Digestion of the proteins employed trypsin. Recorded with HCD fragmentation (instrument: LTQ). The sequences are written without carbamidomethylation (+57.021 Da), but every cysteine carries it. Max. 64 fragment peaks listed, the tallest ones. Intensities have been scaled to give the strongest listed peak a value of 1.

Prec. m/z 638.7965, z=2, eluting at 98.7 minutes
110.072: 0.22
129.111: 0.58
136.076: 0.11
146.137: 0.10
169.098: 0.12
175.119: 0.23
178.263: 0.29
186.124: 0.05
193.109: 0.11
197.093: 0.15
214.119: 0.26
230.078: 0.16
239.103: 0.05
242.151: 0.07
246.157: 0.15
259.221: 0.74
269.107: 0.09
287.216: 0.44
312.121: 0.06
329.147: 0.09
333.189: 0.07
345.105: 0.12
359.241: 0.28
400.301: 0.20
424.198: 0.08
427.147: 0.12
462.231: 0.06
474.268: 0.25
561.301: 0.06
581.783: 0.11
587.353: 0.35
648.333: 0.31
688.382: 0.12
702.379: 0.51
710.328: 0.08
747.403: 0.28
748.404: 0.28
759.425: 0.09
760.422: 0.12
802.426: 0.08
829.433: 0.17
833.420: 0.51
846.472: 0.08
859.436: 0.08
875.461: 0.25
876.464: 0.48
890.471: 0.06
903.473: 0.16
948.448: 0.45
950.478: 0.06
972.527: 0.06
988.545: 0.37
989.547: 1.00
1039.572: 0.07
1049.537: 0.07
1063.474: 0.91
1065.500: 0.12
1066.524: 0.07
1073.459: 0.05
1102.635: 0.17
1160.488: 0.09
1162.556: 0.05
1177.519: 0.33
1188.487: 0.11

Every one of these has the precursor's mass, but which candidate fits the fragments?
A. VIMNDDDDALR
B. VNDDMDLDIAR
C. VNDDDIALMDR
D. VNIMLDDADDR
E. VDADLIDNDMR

Option B, VNDDMDLDIAR.

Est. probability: 99%
Labelled peaks: y9 = 1063.47; y6 = 702.38; y7 = 833.42; y8 = 948.45; y5 = 587.35; y10 = 1177.52; y3 = 359.24; b2 = 214.12; y4 = 474.27; y1 = 175.12; y2 = 246.16; b2-NH3 = 197.09; b4-NH3 = 427.15; int. NDD = 345.11; y10-NH3 = 1160.49; b3 = 329.15; b3-NH3 = 312.12; a2 = 186.12